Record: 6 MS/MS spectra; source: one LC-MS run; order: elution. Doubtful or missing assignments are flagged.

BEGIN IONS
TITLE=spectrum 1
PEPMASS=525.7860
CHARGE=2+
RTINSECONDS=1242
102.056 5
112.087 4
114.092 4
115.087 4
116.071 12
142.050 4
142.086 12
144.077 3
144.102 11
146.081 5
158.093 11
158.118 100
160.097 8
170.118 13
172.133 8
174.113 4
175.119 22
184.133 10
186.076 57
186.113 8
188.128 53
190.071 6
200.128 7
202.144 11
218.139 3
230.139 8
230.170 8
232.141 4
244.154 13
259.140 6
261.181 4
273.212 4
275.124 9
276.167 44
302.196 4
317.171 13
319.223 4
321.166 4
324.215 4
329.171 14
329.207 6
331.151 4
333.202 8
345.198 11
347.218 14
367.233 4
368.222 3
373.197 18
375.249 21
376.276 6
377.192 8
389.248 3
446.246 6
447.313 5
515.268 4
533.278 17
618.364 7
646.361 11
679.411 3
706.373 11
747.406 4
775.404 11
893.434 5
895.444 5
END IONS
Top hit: (tmt)-DTSLETR (favoured, 80%)
Annotation:
ion	m/z
imm(E)	102.056
imm(R-NH3)	112.087
y1-NH3	158.093
y1	175.119
whole tag	230.170
y2-NH3	259.140
y2	276.167
b1	345.198
b2	446.246
b3-H2O	515.268
b3	533.278
a4	618.364
b4	646.361
y6	706.373
a5	747.406
b5	775.404

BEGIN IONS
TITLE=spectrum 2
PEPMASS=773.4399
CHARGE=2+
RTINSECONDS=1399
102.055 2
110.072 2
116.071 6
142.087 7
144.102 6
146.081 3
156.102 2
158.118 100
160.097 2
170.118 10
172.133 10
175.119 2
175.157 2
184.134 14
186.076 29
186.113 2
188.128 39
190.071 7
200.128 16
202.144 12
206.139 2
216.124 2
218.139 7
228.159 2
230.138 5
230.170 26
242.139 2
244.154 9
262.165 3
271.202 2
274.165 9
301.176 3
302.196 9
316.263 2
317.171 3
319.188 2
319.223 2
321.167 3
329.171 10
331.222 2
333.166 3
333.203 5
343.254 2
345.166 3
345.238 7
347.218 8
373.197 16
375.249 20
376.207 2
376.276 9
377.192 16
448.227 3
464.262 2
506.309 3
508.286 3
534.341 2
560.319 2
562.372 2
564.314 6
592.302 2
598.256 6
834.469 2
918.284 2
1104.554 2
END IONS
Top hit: unassigned

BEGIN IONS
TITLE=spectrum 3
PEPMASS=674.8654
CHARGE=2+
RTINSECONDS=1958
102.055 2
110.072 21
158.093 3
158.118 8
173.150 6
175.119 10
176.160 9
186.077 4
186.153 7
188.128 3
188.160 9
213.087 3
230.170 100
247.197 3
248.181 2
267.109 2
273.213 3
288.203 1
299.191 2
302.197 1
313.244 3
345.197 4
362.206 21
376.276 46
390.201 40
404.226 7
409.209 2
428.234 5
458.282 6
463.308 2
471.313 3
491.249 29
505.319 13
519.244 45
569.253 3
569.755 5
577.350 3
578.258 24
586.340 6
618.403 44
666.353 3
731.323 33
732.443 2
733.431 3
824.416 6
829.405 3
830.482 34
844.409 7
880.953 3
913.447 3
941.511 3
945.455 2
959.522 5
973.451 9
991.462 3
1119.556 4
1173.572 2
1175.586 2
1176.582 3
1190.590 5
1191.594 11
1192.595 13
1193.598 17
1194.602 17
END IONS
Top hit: (tmt)-C(cam)EPDLEK(tmt) (secure, 99%)
Elemental formula: C52[13C]8H99N11[15N]2O19S; Bonds covered: 6 of 6; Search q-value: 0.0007; Order not shown by the fragments: none
Annotation:
ion	m/z
imm(E)	102.055
internal-PD	213.087
whole tag	230.170
a1	362.206
y1	376.276
b1	390.201
a2	491.249
y2	505.319
b2	519.244
y3	618.403
parent-NH3(2+)	666.353
b4	731.323
y4	733.431
y5	830.482
b5	844.409
y6-H2O	941.511
a6	945.455
y6	959.522
b6	973.451

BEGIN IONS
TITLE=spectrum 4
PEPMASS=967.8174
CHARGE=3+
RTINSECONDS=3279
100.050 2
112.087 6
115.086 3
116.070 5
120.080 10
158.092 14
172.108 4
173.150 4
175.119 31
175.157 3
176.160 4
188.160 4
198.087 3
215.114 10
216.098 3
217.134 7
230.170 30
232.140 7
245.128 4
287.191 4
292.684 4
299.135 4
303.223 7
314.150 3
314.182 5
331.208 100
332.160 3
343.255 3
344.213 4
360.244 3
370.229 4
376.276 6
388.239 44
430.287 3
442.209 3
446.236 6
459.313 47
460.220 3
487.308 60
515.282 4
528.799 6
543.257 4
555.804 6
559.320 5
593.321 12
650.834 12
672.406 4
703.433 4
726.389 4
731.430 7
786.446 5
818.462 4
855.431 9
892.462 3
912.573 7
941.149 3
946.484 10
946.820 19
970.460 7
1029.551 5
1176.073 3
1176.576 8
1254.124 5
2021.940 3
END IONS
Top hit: (tmt)-TGVPFSQM(ox)VFFDDENRNIIDVGR (secure, 99%)
Elemental formula: C125[13C]4H198N33[15N]O40S; Bonds covered: 14 of 22; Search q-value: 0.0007; Order not shown by the fragments: T1-G2, P4-F5, Q7-D12, N15-R16
Annotation:
ion	m/z
imm(R-NH3)	112.087
imm(F)	120.080
y1-NH3	158.092
y1	175.119
internal-SQ-H2O	198.087
y2-NH3	215.114
internal-SQ	216.098
internal-PF-CO	217.134
whole tag	230.170
y2	232.140
internal-PF	245.128
a1	303.223
internal-PFS-H2O	314.150
y3-NH3	314.182
y3	331.208
internal-PFS	332.160
a2	360.244
b2-H2O	370.229
b2	388.239
y4	446.236
a3	459.313
internal-PFSQ	460.220
b3	487.308
y9(2+)	528.799
y5	559.320
y10(2+)	593.321
y11(2+)	650.834
y6	672.406
a5	703.433
b5	731.430
y7	786.446
b6	818.462
parent-CH4SO(3+)	946.484
parent-CH4SO(3+) isotope	946.820
b8-CH4SO	1029.551

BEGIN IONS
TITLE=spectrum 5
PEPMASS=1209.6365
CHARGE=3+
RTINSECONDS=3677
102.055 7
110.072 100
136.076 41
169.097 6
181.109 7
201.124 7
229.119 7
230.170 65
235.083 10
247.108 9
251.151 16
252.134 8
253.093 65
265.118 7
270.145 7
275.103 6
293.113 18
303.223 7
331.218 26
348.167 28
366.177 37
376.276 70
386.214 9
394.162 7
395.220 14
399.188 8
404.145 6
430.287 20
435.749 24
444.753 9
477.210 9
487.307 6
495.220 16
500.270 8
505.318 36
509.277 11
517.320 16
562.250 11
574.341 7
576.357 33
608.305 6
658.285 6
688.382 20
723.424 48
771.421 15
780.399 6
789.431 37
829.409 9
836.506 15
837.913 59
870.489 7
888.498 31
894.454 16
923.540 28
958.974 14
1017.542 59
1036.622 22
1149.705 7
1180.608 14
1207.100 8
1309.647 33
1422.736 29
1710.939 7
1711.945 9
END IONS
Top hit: (tmt)-TVSGNTVEYELHDLEPATEYILSIFAEK(tmt) (secure, 99%)
Elemental formula: C159[13C]8H258N34[15N]2O53; Bonds covered: 23 of 27; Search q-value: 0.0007; Order not shown by the fragments: P16-Y20
Annotation:
ion	m/z
imm(E)	102.055
imm(H)	110.072
imm(Y)	136.076
internal-PA	169.097
internal-TV	201.124
internal-VE	229.119
whole tag	230.170
internal-LH	251.151
internal-PAT-H2O	252.134
internal-HD	253.093
internal-EY-CO	265.118
internal-PAT	270.145
internal-EY-H2O	275.103
internal-EY	293.113
a1	303.223
b1	331.218
internal-LHD	366.177
y1	376.276
internal-TEY	394.162
internal-EPAT	399.188
b2	430.287
y2-H2O	487.307
internal-ELHD	495.220
y2	505.318
b3	517.320
internal-PATEY	562.250
b4	574.341
y3	576.357
b5	688.382
y4	723.424
b6-H2O	771.421
b12(2+)	780.399
b6	789.431
y5	836.506
b13(2+)	837.913
b7-H2O	870.489
b7	888.498
b14(2+)	894.454
y6	923.540
b15(2+)	958.974
b8	1017.542
y7	1036.622
y8	1149.705
b9	1180.608
b10	1309.647
b11	1422.736
y13	1710.939
y13 isotope	1711.945

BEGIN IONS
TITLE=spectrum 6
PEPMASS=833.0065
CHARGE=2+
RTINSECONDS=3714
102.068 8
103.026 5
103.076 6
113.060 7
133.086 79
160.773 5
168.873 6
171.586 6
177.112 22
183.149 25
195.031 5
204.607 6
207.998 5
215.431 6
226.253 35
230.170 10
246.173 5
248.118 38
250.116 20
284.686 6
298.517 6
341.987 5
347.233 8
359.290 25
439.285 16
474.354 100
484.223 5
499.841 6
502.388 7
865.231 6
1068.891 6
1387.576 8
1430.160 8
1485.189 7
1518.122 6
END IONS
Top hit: no peptide assigned

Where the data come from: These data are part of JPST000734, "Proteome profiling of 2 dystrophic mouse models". The sample material stems from Mus musculus. Enzymatic digestion was performed using trypsin. For these measurements the instrument was Q Exactive and fragmentation was done by HCD.